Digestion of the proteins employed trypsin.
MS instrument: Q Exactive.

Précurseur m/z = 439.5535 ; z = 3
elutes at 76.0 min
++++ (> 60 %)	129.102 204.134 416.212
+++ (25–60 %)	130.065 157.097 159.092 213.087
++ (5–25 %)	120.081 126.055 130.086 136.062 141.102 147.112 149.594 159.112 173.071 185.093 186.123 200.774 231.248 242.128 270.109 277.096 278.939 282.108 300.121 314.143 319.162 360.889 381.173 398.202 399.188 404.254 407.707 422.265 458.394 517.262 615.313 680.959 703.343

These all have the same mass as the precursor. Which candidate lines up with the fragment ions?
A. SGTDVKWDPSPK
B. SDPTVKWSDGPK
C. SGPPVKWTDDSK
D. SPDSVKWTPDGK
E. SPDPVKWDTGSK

D
Per candidate, the matched b and y ions number 2 for A, 5 for B, 2 for C, 9 for D and 4 for E.

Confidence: 99%
What each peak is: y1-H2O = 129.102, y1-NH3 = 130.086, y1 = 147.112, a2 = 157.097, Imm-W = 159.092, b2 = 185.093, y2-H2O = 186.123, y2 = 204.134, int PD = 213.087, int PDG = 270.109, b3-H2O = 282.108, b3 = 300.121, y3 = 319.162, y4-H2O = 398.202, y4-NH3 = 399.188, y7-NH3++ = 407.707, y4 = 416.212, y5 = 517.262, y11++ = 615.313, y6 = 703.343